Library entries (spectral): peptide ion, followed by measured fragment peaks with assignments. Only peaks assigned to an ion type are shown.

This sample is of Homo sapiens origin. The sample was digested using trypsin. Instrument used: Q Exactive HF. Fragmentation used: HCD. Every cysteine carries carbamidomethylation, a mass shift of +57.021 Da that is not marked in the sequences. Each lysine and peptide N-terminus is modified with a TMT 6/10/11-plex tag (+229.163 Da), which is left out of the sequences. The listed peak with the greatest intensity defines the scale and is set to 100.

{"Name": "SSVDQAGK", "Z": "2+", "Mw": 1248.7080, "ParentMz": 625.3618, "peaks": [[187.108, 2, "int SV"], [230.170, 100, "tag ion"], [244.093, 2, "int DQ"], [289.207, 15, "a1"], [317.202, 18, "b1"], [376.239, 9, "a2"], [376.275, 17, "y1"], [386.223, 3, "b2-H2O"], [404.234, 26, "b2"], [433.297, 33, "y2"], [475.307, 12, "a3"], [503.302, 11, "b3"], [504.334, 21, "y3"], [600.319, 2, "b4-H2O"], [614.383, 5, "y4-H2O"], [615.366, 15, "y4-NH3"], [616.356, 4, "prec-H2O(2+)"], [618.329, 71, "b4"], [632.393, 29, "y4"], [718.393, 4, "a5"], [746.387, 19, "b5"], [747.421, 12, "y5"], [789.431, 4, "a6"], [817.425, 14, "b6"], [846.488, 6, "y6"], [874.449, 5, "b7"], [933.519, 9, "y7"]]}
Estimated probability: 0.99

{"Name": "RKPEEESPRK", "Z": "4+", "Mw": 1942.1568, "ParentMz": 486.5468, "peaks": [[112.087, 7, "imm R-NH3"], [230.170, 100, "tag ion"], [306.705, 14, "y3-NH3(2+)"], [315.218, 9, "y3(2+)"], [323.880, 6, "b4(3+)"], [358.734, 31, "y4(2+)"], [363.755, 8, "b2-NH3(2+)"], [376.276, 28, "y1"], [386.272, 10, "b1"], [409.908, 9, "b6(3+)"], [423.256, 22, "y5(2+)"], [476.802, 10, "b4-NH3(2+)"], [482.290, 33, "prec-NH3(4+)"], [482.540, 21, "prec-NH3(4+) 13C"], [515.350, 8, "y2-NH3"], [541.324, 13, "b5-NH3(2+)"], [549.837, 10, "b5(2+)"], [600.825, 17, "y8(2+)"], [605.845, 10, "b6-NH3(2+)"], [612.403, 18, "y3-NH3"], [614.358, 12, "b6(2+)"], [699.434, 8, "y4-NH3"]]}
Estimated probability: 0.99

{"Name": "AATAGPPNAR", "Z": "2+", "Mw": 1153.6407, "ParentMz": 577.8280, "peaks": [[112.087, 7, "imm R-NH3"], [155.081, 6, "int GP"], [158.092, 10, "y1-NH3"], [175.119, 36, "y1"], [212.103, 6, "int PN"], [229.129, 4, "y2-NH3"], [230.170, 60, "tag ion"], [246.156, 7, "y2"], [273.212, 21, "a1"], [283.140, 6, "int PNA"], [301.207, 28, "b1"], [309.155, 10, "int PPN"], [343.172, 6, "y3-NH3"], [344.249, 8, "a2"], [372.244, 19, "b2"], [380.193, 11, "int PPNA"], [440.225, 7, "y4-NH3"], [445.297, 5, "a3"], [455.281, 6, "b3-H2O"], [457.251, 5, "y4"], [473.292, 25, "b3"], [516.334, 5, "a4"], [526.318, 5, "b4-H2O"], [537.278, 22, "y5-NH3"], [544.329, 22, "b4"], [554.304, 12, "y5"], [583.340, 3, "b5-H2O"], [594.299, 13, "y6-NH3"], [601.350, 100, "b5"], [611.326, 14, "y6"], [682.362, 12, "y7"], [783.410, 13, "y8"], [854.447, 21, "y9"], [909.499, 5, "b8"]]}
Estimated probability: 0.99

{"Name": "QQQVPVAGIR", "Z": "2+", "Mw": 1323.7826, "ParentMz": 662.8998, "peaks": [[158.092, 15, "y1-NH3"], [169.133, 16, "int VP-CO"], [175.119, 41, "y1"], [197.129, 11, "int VP"], [230.170, 100, "tag ion"], [257.124, 7, "int QQ"], [268.166, 11, "int PVA"], [271.176, 5, "y2-NH3"], [325.187, 13, "int QVP"], [328.198, 7, "y3-NH3"], [330.233, 17, "a1"], [358.228, 26, "b1"], [399.235, 10, "y4-NH3"], [416.262, 7, "y4"], [438.271, 7, "int PVAGI"], [486.287, 21, "b2"], [586.352, 13, "a3"], [595.357, 14, "y6-NH3"], [612.383, 33, "y6"], [614.346, 64, "b3"], [654.386, 6, "prec-NH3(2+)"], [685.420, 13, "a4"], [711.451, 10, "y7"], [713.414, 42, "b4"], [839.509, 8, "y8"], [909.535, 6, "b6"], [950.543, 5, "y9-NH3"], [967.569, 17, "y9"], [1037.594, 6, "b8"]]}
Estimated probability: 0.99

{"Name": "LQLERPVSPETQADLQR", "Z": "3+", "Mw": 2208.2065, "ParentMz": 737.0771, "peaks": [[112.087, 12, "imm R-NH3"], [158.092, 14, "y1-NH3"], [169.134, 15, "int PV-CO"], [175.119, 68, "y1"], [197.129, 10, "int PV"], [199.108, 12, "int PE-CO"], [227.103, 28, "int PE"], [230.114, 8, "int TQ"], [230.170, 100, "tag ion"], [242.150, 11, "int QL"], [286.151, 13, "y2-NH3"], [303.177, 8, "y2"], [315.259, 16, "a1"], [343.254, 26, "b1"], [416.261, 83, "y3"], [435.274, 11, "b5(2+)"], [471.313, 41, "b2"], [576.851, 17, "b8(2+)"], [584.397, 22, "b3"], [689.898, 24, "b10(2+)"], [713.439, 22, "b4"], [740.422, 9, "b11(2+)"], [748.893, 9, "y13(2+)"], [804.452, 13, "b12(2+)"], [831.431, 23, "y7"], [852.514, 30, "b5-NH3"], [897.483, 38, "b14(2+)"], [1057.526, 28, "y9"], [1144.559, 18, "y10"], [1340.681, 29, "y12"]]}
Estimated probability: 0.99